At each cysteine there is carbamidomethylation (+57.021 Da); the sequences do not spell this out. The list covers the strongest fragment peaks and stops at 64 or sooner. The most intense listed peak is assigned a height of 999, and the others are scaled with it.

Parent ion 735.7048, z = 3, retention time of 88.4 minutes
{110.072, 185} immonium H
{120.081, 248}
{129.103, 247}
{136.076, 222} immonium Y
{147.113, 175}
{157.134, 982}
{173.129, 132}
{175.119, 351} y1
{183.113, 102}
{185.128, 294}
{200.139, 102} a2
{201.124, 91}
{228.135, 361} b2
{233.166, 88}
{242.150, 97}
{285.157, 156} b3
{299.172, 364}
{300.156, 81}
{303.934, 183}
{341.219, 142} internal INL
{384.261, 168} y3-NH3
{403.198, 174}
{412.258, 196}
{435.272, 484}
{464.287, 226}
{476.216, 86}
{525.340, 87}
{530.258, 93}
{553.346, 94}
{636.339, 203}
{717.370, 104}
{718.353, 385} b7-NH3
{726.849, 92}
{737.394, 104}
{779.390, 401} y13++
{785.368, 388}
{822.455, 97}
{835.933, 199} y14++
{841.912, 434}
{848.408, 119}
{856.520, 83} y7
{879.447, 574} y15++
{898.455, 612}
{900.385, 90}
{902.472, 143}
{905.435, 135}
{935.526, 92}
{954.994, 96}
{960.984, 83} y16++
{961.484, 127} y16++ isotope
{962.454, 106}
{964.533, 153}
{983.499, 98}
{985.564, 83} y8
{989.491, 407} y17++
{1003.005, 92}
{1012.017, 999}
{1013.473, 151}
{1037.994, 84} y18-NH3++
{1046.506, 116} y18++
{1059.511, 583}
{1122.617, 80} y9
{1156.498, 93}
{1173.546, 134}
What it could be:
#1 INGYSISSCTHEEVINLIR - 99%
Molecular formula: C94H153N27O32S
Theoretical neutral mass: 2204.0896 Da
Explained intensity: 31%
Bonds covered: 10 of 18
Source protein: Harmonin (Ush1c, Q9ES64)
Position in protein: 137-155
Protein's organism: Mus musculus
Observed mass: 2204.093 Da
Residues whose order the peaks leave open: S7-T10, E13-I18

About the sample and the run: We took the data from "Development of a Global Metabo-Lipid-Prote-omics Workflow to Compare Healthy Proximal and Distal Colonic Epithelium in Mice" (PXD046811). The sample analysed here came from Mus musculus. Proteins were proteolysed with trypsin. MS instrument: Q Exactive HF-X | fragmentation: HCD.